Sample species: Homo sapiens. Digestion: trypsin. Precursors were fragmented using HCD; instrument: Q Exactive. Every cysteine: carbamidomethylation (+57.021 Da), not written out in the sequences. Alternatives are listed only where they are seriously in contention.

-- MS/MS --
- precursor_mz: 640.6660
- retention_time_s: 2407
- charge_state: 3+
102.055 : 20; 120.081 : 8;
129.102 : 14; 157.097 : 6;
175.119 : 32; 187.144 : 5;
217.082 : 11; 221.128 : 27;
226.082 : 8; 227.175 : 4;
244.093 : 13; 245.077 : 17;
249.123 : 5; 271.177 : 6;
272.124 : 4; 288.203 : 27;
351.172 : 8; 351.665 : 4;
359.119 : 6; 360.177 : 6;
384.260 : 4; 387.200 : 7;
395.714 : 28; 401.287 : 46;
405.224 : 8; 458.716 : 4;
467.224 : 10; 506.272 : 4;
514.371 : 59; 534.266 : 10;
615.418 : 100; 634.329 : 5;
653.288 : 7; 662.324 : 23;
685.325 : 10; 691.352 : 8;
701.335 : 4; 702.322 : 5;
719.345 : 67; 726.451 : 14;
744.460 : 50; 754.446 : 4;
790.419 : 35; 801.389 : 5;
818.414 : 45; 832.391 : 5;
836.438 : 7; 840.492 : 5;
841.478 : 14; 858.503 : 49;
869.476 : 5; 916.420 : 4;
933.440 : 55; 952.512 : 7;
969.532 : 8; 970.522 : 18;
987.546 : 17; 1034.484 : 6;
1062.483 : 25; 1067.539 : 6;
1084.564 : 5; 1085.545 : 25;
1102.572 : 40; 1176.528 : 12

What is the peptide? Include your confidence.
TFREQGVDENETLLLR (confidence 99%)

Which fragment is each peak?
102.055 = imm(E) | 120.081 = imm(F) | 129.102 = int GV-CO | 157.097 = int GV | 175.119 = y1 | 217.082 = int DE-CO | 221.128 = a2 | 226.082 = int EN-H2O | 227.175 = int LL | 244.093 = int EN | 245.077 = int DE | 249.123 = b2 | 271.177 = y2-NH3 | 272.124 = int GVD | 288.203 = y2 | 351.172 = b6-H2O^2 | 351.665 = b6-NH3^2 | 359.119 = int DEN | 360.177 = b6^2 | 384.260 = y3-NH3 | 401.287 = y3 | 405.224 = b3 | 458.716 = b8-NH3^2 | 467.224 = b8^2 | 506.272 = a4 | 514.371 = y4 | 534.266 = b4 | 615.418 = y5 | 634.329 = a5 | 653.288 = b11^2 | 662.324 = b5 | 691.352 = a6 | 701.335 = b6-H2O | 702.322 = b6-NH3 | 719.345 = b6 | 726.451 = y6-H2O | 744.460 = y6 | 790.419 = a7 | 801.389 = b7-NH3 | 818.414 = b7 | 836.438 = y14^2 | 840.492 = y7-H2O | 841.478 = y7-NH3 | 858.503 = y7 | 916.420 = b8-NH3 | 933.440 = b8 | 969.532 = y8-H2O | 970.522 = y8-NH3 | 987.546 = y8 | 1034.484 = a9 | 1062.483 = b9 | 1084.564 = y9-H2O | 1085.545 = y9-NH3 | 1102.572 = y9 | 1176.528 = b10

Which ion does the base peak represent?
It is y5 at m/z 615.418: the last 5 residues (TLLLR), charge 1+.

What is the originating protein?
Talin-2 (TLN2, Q9Y4G6), residues 181 to 196.

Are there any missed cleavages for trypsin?
It contains 1, located after R3.